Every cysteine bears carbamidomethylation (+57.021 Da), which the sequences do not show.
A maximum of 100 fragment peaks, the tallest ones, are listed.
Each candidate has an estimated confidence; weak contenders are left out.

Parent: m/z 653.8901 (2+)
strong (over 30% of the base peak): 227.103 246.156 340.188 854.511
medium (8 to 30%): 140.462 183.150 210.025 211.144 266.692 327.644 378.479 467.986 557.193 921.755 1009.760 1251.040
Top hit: LPELPVALLDAR, 90%
Mods: none
Elemental formula: C60H103N15O17
Monoisotopic mass: 1305.7656 Da
Error: +0.0 ppm
Bonds covered: 4 of 11
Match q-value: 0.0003
Species: Chlamydomonas reinhardtii
Order not fixed by the main ion series: L1-P2, P5-D10, A11-R12
Fragment assignments:
y8 854.511
b3 340.188
internal-PE 227.103
y2 246.156
b2 211.144
a2 183.150

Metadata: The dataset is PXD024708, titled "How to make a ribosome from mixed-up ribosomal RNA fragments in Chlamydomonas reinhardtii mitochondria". This sample is of Chlamydomonas reinhardtii origin. Digestion: trypsin. The instrument in this experiment was Q Exactive.